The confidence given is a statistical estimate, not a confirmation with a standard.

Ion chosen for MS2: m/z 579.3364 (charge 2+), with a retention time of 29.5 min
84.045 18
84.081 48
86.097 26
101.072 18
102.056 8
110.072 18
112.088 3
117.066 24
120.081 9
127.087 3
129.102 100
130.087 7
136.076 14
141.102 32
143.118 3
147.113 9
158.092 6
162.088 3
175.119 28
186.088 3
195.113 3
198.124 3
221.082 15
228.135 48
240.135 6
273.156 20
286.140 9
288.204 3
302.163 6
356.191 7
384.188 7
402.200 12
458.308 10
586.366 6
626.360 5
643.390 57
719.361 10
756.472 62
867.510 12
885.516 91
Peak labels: 885.52 is y8, 756.47 is y7, 643.39 is y6, 84.08 is K-NH3 immonium, 175.12 is y1, 86.10 is L/I immonium, 117.07 is a1, 273.16 is b2, 101.07 is Q immonium, 84.05 is E-H2O immonium, 867.51 is y8-H2O, 402.20 is b3, 458.31 is y4, 102.06 is E immonium, 356.19 is internal-IGQG, 384.19 is b3-H2O, 158.09 is y1-NH3, 586.37 is y5, 626.36 is y6-NH3, 288.20 is y2, 112.09 is R-NH3 immonium, 186.09 is internal-GQ
Match: (cam)-SKEIGQGIIR
Estimated confidence: tentative, 40%
Lower-ranked matches: SK(cam)EIGQGIIR (speculative, 30%); anything else (speculative, 30%)
Too few site-determining ions to place the modification firmly.
Neutral mass: 1156.658 Da

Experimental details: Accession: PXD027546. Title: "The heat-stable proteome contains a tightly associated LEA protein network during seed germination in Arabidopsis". Species sampled: Arabidopsis thaliana. Conditions of this sample: strain: Col-0; genotype: wild type; extract: heat-stable protein fraction. The protein sample was treated with trypsin for digestion. The instrument in this experiment was Q Exactive HF; ions were fragmented by HCD.